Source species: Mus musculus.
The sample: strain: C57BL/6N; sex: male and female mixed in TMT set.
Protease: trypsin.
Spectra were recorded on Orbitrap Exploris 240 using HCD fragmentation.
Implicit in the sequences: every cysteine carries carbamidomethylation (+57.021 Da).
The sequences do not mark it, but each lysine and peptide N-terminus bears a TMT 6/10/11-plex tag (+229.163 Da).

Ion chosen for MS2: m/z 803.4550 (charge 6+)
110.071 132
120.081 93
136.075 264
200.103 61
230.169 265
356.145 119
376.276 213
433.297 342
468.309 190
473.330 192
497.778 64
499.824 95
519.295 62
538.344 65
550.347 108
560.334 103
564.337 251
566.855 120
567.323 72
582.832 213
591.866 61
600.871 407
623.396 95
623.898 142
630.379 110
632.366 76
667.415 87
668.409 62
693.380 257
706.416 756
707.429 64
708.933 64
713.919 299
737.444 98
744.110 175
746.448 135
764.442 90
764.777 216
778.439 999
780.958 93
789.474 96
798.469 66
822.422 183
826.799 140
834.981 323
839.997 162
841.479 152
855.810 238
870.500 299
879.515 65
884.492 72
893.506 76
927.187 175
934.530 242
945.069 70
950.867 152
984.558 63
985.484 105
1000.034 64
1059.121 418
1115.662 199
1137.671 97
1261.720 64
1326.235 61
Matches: {"QSKPVTTPEEIAQVATISANGDKDIGNIISDAMKK": "good"}
Error: -4.4 ppm
Share of listed intensity explained: 38%
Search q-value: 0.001
Species: Mus musculus
Stretches of unproven order: Q1-V5, P8-E9, V14-N20, G21-D22, K23-I29, S30-D31, A32-K34
Fragment annotation:
- 230.169: whole tag
- 356.145: int(PEE)
- 376.276: y1
- 468.309: y4++
- 499.824: b5++
- 550.347: b6++
- 560.334: y6-H2O++
- 591.866: b7-H2O++
- 600.871: b7++
- 707.429: y13+++
- 713.919: b9++
- 764.777: y15+++
- 778.439: b10++
- 834.981: b11++
- 870.500: b12++
- 934.530: b13++
- 1137.671: y6